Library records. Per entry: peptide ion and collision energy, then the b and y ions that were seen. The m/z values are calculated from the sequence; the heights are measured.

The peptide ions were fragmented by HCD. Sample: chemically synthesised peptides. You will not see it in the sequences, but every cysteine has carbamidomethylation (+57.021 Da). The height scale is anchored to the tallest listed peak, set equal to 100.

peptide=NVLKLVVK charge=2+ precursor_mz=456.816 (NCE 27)
(147.11,21) [y1]
(214.12,37) [b2]
(246.18,9) [y2]
(327.20,8) [b3]
(345.25,4) [y3]
(350.26,5) [y6(2+)]
(399.79,13) [y7(2+)]
(458.33,12) [y4]
(568.38,4) [b5]
(586.43,22) [y5]
(667.45,13) [b6]
(699.51,100) [y6]
(766.52,9) [b7]
(798.58,3) [y7]

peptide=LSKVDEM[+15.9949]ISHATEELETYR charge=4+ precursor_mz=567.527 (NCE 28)
(175.12,14) [y1]
(201.12,8) [b2]
(220.12,3) [y3(2+)]
(329.22,2) [b3]
(338.18,13) [y2]
(341.18,4) [y5(2+)]
(428.29,5) [b4]
(439.23,58) [y3]
(486.57,3) [b13(3+)]
(529.58,3) [b14(3+)]
(543.31,3) [b5]
(568.27,100) [y4]
(578.79,4) [b10(2+)]
(614.31,7) [b11(2+)]
(664.83,10) [b12(2+)]
(668.31,1) [y11(2+)]
(672.36,4) [b6]
(681.36,18) [y5]
(718.67,7) [y18(3+)]
(724.85,3) [y12(2+)]
(729.35,35) [b13(2+)]
(793.87,78) [b14(2+)]
(810.40,6) [y6]
(819.39,4) [b7]
(850.41,9) [b15(2+)]
(914.94,1) [b16(2+)]
(920.41,1) [y15(2+)]
(969.94,1) [y16(2+)]

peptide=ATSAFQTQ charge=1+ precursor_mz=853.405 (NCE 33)
(147.08,67) [y1]
(173.09,29) [b2]
(248.12,100) [y2]
(260.12,27) [b3]
(331.16,63) [b4]
(376.18,29) [y3]
(478.23,21) [b5]
(606.29,19) [b6]

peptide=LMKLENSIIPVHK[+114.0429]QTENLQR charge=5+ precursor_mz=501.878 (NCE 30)
(175.12,6) [y1]
(208.63,1) [y3(2+)]
(245.13,2) [b2]
(303.18,15) [y2]
(373.23,2) [b3]
(408.72,3) [b7(2+)]
(416.26,12) [y3]
(444.73,2) [y7(2+)]
(456.24,1) [y10(3+)]
(465.26,2) [b8(2+)]
(486.31,2) [b4]
(488.60,15) [y11(3+)]
(526.29,6) [y12(3+)]
(530.30,21) [y4]
(565.80,3) [y8(2+)]
(615.35,4) [b5]
(634.33,25) [y9(2+)]
(659.35,6) [y5]
(683.86,5) [y10(2+)]
(729.40,2) [b6]
(732.39,100) [y11(2+)]
(760.39,8) [y6]
(788.93,19) [y12(2+)]
(816.43,17) [b7]
(845.47,2) [y13(2+)]
(888.45,7) [y7]
(888.99,1) [y14(2+)]
(929.51,4) [b8]
(1130.59,4) [y8]
(1267.65,1) [y9]

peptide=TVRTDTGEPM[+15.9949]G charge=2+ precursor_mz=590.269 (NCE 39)
(201.12,6) [b2]
(223.07,39) [y2]
(320.13,100) [y3]
(357.22,8) [b3]
(366.19,1) [b7(2+)]
(430.71,2) [b8(2+)]
(458.27,2) [b4]
(479.24,2) [b9(2+)]
(573.30,28) [b5]
(674.35,8) [b6]
(731.37,20) [b7]
(860.41,93) [b8]

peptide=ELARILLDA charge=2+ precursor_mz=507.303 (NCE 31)
(205.08,100) [y2]
(243.13,10) [b2]
(292.18,1) [b5(2+)]
(314.17,1) [b3]
(318.17,10) [y3]
(348.72,3) [b6(2+)]
(470.27,7) [b4]
(583.36,14) [b5]
(696.44,45) [b6]
(700.44,6) [y6]
(771.47,32) [y7]
(809.52,51) [b7]
(884.56,2) [y8]
(924.55,18) [b8]